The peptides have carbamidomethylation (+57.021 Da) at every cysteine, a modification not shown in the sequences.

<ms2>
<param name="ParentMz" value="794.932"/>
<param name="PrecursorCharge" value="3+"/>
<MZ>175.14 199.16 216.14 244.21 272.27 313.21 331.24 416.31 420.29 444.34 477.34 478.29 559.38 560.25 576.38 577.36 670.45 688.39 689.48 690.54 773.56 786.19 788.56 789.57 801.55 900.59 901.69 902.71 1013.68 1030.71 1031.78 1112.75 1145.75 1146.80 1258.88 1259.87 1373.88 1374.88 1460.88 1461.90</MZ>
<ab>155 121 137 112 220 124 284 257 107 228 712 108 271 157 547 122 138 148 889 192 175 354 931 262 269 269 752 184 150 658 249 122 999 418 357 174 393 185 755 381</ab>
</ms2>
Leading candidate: unassigned
Measured neutral mass: 2381.774 Da

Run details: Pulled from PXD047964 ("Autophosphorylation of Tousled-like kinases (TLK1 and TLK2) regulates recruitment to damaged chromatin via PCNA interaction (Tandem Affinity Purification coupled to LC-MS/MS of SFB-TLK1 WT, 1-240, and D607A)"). The sample under study is from Homo sapiens. The sample: strain: HEK293T; material: cells; treatment: tandem affinity purification with SFB-TLK1 bait; extract: streptavidin and S-protein affinity purified complexes. Digestion was done with trypsin. Acquisition was done on Orbitrap Fusion Lumos. Fragment m/z values are accurate only to about 0.5.